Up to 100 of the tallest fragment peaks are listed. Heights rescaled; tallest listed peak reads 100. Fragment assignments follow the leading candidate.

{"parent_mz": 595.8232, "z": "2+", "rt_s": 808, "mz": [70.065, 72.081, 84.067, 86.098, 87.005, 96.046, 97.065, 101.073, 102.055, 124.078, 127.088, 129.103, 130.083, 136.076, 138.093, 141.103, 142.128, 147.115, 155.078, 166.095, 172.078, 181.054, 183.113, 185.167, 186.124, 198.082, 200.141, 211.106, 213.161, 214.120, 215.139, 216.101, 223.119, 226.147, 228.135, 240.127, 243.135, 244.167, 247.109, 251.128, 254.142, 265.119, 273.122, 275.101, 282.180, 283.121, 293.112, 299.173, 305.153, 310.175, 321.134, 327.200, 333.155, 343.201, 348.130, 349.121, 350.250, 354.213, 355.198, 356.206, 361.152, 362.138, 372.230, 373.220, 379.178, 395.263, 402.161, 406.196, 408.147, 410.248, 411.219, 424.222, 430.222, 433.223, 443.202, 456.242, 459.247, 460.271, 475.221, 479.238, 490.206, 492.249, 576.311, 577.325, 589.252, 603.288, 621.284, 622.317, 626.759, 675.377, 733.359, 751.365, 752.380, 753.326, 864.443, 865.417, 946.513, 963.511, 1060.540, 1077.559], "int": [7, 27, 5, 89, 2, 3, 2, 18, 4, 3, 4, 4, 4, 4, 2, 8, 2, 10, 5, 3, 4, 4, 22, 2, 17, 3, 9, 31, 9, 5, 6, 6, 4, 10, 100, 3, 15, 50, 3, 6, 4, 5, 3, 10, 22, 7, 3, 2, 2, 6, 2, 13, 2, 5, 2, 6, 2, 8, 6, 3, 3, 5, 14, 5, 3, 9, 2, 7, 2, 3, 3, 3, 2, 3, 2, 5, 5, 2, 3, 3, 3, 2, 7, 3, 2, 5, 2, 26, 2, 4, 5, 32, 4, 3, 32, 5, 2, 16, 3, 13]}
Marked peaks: imm(P) at 70.065, imm(V) at 72.081, imm(L/I) at 86.098, imm(Q) at 101.073, imm(E) at 102.055, y1-H2O at 129.103, y1-NH3 at 130.083, imm(Y) at 136.076, y1 at 147.115, int(VL-CO) at 185.167, int(NV-CO) at 186.124, a2 at 200.141, b2-NH3 at 211.106, int(VL) at 213.161, int(NV) at 214.120, int(LE-CO) at 215.139, int(SQ) at 216.101, b2 at 228.135, int(LE) at 243.135, y2 at 244.167, int(EY-CO) at 265.119, int(EY-H2O) at 275.101, int(EY) at 293.112, b3-NH3 at 310.175, b3 at 327.200, y3-H2O at 354.213, y3-NH3 at 355.198, y3-NH3 13C at 356.206, y3 at 372.230, int(LEY) at 406.196, y7-NH3++ at 424.222, int(NVLE) at 456.242, y4 at 459.247, y5 at 622.317, y6-H2O at 733.359, y6 at 751.365, y6 13C at 752.380, y7 at 864.443, y8-NH3 at 946.513, y8 at 963.511, y9-NH3 at 1060.540, y9 at 1077.559
Putative IDs:
1) INVLEYSQPK 99%
Chemical formula: C54H87N13O17 | Precursor error: -2.0 ppm | Explained intensity: 72% | Bond coverage: 9 of 9 | Source protein: Probable serine/threonine-protein kinase kinX (LOC100577919, A0A7M7L9E8) | Organism: Apis mellifera | Measured neutral mass: 1189.632 Da

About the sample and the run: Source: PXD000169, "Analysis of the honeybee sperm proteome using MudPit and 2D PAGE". Organism(s): Apis mellifera. Sample conditions: material: sperm; time: adult male, 2-3 weeks after emergence; method: MudPIT, strong cation exchange then C18, Agilent QTOF. The proteins underwent trypsin digestion.